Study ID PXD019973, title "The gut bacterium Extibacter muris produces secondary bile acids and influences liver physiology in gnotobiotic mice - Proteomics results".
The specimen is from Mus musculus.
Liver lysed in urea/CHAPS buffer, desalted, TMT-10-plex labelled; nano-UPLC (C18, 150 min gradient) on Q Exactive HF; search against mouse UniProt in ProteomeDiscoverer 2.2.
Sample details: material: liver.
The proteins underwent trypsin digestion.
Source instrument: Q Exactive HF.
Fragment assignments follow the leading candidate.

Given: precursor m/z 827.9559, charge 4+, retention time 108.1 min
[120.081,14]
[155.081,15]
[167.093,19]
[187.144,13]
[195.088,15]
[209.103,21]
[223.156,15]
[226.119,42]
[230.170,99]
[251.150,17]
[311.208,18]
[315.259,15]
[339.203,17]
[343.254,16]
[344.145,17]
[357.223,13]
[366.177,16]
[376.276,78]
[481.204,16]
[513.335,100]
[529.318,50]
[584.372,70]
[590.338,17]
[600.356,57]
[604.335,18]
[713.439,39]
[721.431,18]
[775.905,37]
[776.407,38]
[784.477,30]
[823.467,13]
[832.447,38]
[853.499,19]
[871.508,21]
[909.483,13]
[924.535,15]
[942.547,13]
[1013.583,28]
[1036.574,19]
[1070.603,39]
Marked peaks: y1 +K[TMT6plex] (376.276), y2 +H (513.335), y3 +A (584.372), y4 +H (721.431), y7 +SDL (1036.574), y14^2+ (823.467), b1 +[TMT6plex]-I (343.254), b3 +AD (529.318), b4 +A (600.356), b5 +L (713.439), b6 +A (784.477), b7 +S (871.508), b8 +A (942.547), b9 +A (1013.583), b10 +G (1070.603), b11^2+ +H (604.335), b14^2+ +LDD (775.905), b15^2+ +L (832.447), b17^2+ +PG (909.483), b7-18 (853.499), b8-18 (924.535), a1 (315.259), PG internal (155.081), GH-28 internal (167.093), GH internal (195.088), HA internal (209.103), HL-28 internal (223.156), PGA internal (226.119), HL internal (251.150), LPGA internal (339.203), LDD internal (344.145), HLD internal (366.177), HLDD internal (481.204), cleaved tag (230.170), b14^2+ isotope (776.407)
Best hit: [TMT6plex]-IADALASAAGHLDDLPGALSALSDLHAHK[TMT6plex] - almost certain, 99%
Mods: a TMT 6/10/11-plex tag on the N-terminus and a TMT 6/10/11-plex tag on K29 | Elemental formula: C140[13C]8H240N38[15N]2O45 | Cleavages seen: 18 of 28 | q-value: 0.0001 | Order not fixed by the main ion series: A2-D3, L12-D14, P16-G17, A18-L22, S23-L25